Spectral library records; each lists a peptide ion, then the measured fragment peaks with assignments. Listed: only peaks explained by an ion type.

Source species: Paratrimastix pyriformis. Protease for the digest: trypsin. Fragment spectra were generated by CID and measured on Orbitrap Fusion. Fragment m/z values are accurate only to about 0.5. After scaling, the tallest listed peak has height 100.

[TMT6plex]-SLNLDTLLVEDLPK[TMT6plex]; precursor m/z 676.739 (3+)
376.29;4 y(1)
473.29;100 y(2)
474.25;29 y(2) isotope
484.90;7 b(7)-H2O²⁺
494.00;9 b(7)²⁺
550.53;29 b(8)²⁺
586.36;7 y(3)
587.28;2 y(3) isotope
600.12;78 b(9)²⁺
657.33;1 b(4)
664.69;19 b(10)²⁺
701.39;7 y(4)
702.47;3 y(4) isotope
721.87;17 b(11)²⁺
772.35;2 b(5)
778.78;83 b(12)²⁺
830.44;7 y(5)
831.49;3 y(5) isotope
873.55;2 b(6)
874.67;1 b(6) isotope
929.47;2 y(6)
986.66;10 b(7)
987.73;5 b(7) isotope
1099.67;7 b(8)
1100.66;6 b(8) isotope
Confidence: 99%

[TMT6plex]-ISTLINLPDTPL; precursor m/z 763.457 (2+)
229.23;19 y(2)
330.17;3 y(3)
524.21;10 y(5)-H2O
542.22;76 y(5)
543.30;2 y(5) isotope
644.27;10 b(4)
645.32;1 b(4) isotope
655.30;9 y(6)
751.44;3 y(7)-H2O
754.45;20 precursor-H2O²⁺
757.49;5 b(5)
871.52;10 b(6)
984.73;100 b(7)
1280.77;2 b(10)-NH3
1297.80;52 b(10)
Confidence: 99%

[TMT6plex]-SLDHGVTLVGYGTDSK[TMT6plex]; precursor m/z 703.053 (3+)
376.36;8 y(1)
419.69;11 b(6)²⁺
463.29;22 y(2)
464.37;6 y(2) isotope
470.18;24 b(7)²⁺
518.05;64 b(8)-H2O²⁺
526.95;54 b(8)²⁺
545.24;5 b(3)
576.52;100 b(9)²⁺
578.21;15 y(3)
596.05;8 b(10)-H2O²⁺
604.97;72 b(10)²⁺
635.35;2 y(10)²⁺
679.35;23 y(4)
680.50;7 y(4) isotope
682.28;7 b(4)
683.31;3 b(4) isotope
686.69;74 b(11)²⁺
715.23;15 b(12)²⁺
718.37;8 y(5)-H2O
719.49;2 y(5)-H2O isotope
736.39;45 y(5)
737.58;18 y(5) isotope
765.32;9 b(13)²⁺
823.36;25 b(14)²⁺
866.87;14 b(15)²⁺
899.48;19 y(6)
900.44;9 y(6) isotope
938.41;12 y(7)-H2O
956.47;53 y(7)
957.53;33 y(7) isotope
1052.60;2 b(8)
1055.61;11 y(8)
1056.63;9 y(8) isotope
1168.54;2 y(9)
Confidence: 99%